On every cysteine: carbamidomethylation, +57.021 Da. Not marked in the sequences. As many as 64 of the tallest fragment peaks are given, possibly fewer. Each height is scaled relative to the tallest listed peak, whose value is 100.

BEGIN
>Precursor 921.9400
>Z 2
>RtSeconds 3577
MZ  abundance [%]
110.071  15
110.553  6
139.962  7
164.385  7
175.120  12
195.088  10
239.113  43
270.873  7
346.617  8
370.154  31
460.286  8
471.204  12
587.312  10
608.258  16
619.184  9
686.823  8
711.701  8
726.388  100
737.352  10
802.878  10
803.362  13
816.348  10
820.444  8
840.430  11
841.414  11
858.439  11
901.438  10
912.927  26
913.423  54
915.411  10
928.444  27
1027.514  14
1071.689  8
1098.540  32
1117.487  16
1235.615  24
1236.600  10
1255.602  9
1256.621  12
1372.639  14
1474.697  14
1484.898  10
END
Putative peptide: THMTHHAVSDHEATLR [high, 99%]
Calculated monoisotopic mass: 1841.8591 Da
Mass error: +3.4 ppm
Order not fixed by the main ion series: T1-H2, H11-E12, A13-L15
Fragment ions: 110.071 -> imm(H); 175.120 -> y1; 239.113 -> b2; 370.154 -> b3; 460.286 -> y4; 471.204 -> b4; 608.258 -> b5; 726.388 -> y6; 737.352 -> y13++; 802.878 -> y14++; 816.348 -> b7; 841.414 -> y7; 912.927 -> precursor-H2O++; 913.423 -> precursor-NH3++; 915.411 -> b8; 928.444 -> y8; 1027.514 -> y9; 1098.540 -> y10; 1117.487 -> b10; 1235.615 -> y11

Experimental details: Sample origin: Homo sapiens. The sample: material: formalin-fixed paraffin-embedded tumor tissue; clinical group: diffuse large B-cell lymphoma; mixed: patient tumor and super-SILAC cell line standard; extract: tryptic peptides, strong anion exchange fractionation. These are HCD spectra.